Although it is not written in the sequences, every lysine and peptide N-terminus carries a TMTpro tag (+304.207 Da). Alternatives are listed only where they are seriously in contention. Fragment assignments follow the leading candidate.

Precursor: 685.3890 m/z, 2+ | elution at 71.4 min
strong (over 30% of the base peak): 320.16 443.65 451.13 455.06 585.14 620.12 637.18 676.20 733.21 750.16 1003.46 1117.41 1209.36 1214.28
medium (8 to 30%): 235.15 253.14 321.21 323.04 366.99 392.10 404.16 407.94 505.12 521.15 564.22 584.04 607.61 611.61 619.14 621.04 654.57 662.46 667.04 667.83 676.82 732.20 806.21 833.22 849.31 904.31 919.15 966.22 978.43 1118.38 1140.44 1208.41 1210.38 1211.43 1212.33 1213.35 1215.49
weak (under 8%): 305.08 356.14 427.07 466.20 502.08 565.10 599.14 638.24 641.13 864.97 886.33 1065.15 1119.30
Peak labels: y2 253.14, y6++ 320.16, y3 366.99, b1 392.10, y4 466.20, b3-H2O 502.08, b4 619.14, p-H2O++ 676.20, b5 732.20, b6 833.22, b7-H2O 886.33, b7 904.31, y10 978.43, b8 1003.46, b9 1117.41, b9 isotope 1118.38, b10 1214.28
Leading candidate: SAGVITAVNPH
Match probability: 0.99
Other possibilities: -
Modifications: only the fixed ones | Explained intensity: 35% | Backbone bonds with an ion: 8 of 10 | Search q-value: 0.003 | Measured neutral mass: 1368.763 Da | Residues the ladder does not order: A2-V4

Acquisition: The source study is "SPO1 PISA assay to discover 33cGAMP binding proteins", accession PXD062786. Source organism: Bacillus phage SPO1. Infected lysate plus ligand (200 µM) heated 48–58 °C; soluble fraction reduced, alkylated, precipitated, trypsin/LysC digested, TMTpro 16-plex labelled, pooled, high-pH fractionated (6); Orbitrap Eclipse with FAIMS, 180-min nanoLC, SPS-MS3 quantification. Conditions of this sample: material: phage-infected cell lysate; extract: soluble protein after heat treatment (PISA); multiplexed conditions: buffer control, 3′3′-cGAMP 200 µM, 3′3′-cGG 200 µM; heat gradient 48–58 °C. The protein sample was treated with trypsin for digestion. Data were collected with CID fragmentation on Orbitrap Eclipse. The fragment scans are low resolution (about ±0.5 m/z).